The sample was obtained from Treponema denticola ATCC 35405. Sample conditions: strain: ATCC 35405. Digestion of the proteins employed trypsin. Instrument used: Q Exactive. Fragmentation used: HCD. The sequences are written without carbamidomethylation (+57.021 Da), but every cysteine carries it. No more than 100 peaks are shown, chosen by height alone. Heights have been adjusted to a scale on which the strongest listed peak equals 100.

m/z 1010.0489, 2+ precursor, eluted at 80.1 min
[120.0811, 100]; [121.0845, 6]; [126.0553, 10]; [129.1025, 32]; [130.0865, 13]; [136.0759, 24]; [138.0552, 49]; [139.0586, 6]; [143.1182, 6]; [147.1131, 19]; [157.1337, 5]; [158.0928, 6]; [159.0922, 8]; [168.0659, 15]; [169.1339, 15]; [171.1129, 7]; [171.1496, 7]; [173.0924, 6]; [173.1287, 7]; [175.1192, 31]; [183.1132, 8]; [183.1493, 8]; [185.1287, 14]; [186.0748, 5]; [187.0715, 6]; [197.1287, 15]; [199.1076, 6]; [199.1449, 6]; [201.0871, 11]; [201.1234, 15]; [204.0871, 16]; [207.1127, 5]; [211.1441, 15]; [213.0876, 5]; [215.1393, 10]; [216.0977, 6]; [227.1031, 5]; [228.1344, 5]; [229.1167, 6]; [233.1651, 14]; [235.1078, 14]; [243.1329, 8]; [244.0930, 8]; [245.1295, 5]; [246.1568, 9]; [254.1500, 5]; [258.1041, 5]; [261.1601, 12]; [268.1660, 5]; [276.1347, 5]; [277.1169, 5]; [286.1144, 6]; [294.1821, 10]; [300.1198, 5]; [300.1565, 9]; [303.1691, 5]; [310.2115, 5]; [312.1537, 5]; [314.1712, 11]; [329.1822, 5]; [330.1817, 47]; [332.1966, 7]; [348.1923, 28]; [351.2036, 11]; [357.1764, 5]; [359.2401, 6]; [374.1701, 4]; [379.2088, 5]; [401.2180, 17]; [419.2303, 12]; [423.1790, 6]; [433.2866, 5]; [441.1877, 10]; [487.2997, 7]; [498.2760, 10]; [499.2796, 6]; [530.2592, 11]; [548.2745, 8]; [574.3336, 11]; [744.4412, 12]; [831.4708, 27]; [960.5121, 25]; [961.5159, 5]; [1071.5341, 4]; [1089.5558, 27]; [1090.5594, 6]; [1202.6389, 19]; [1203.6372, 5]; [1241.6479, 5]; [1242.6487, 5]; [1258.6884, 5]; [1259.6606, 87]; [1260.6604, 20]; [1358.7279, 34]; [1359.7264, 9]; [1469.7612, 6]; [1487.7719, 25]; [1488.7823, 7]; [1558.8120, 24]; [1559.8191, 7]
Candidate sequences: {"LSFLAEVGLEESGLSQLAR": 0.90}
PTMs: none | Molecular formula: C89H147N23O30 | Calculated monoisotopic mass: 2018.0684 Da | Share of listed intensity explained: 64% | Source protein: Ribosome-binding ATPase YchF (ychF, Q73QY8) | Position in protein: 258-276 | Measured neutral mass: 2018.083 Da | Order taken from the database: L1-S2, G13-L14
Peaks accounted for:
F immonium	120.0811
F immonium isotope	121.0845
GL-CO internal	143.1182
LA-CO internal	157.1337
y1-NH3	158.0928
GL internal	171.1129
AE-CO internal	173.0924
a2	173.1287
y1	175.1192
b2-H2O	183.1132
LA internal	185.1287
AE internal	201.0871
b2	201.1234
SF-CO internal	207.1127
LE-CO internal	215.1393
SQ internal	216.0977
EV internal	229.1167
FL-CO internal	233.1651
SF internal	235.1078
LE internal	243.1329
y2	246.1568
FL internal	261.1601
AEV internal	300.1565
LAE internal	314.1712
LSQ internal	329.1822
b3-H2O	330.1817
FLA internal	332.1966
b3	348.1923
AEVG internal	357.1764
y3	359.2401
SFLA internal	419.2303
y4	487.2997
y5	574.3336
y7	744.4412
y8	831.4708
y9	960.5121
y9 isotope	961.5159
y10	1089.5558
y10 isotope	1090.5594
y11	1202.6389
y11 isotope	1203.6372
y12-H2O	1241.6479
y12-H2O isotope	1242.6487
y12	1259.6606
y12 isotope	1260.6604
y13	1358.7279
y13 isotope	1359.7264
y14-H2O	1469.7612
y14	1487.7719
y14 isotope	1488.7823
y15	1558.8120
y15 isotope	1559.8191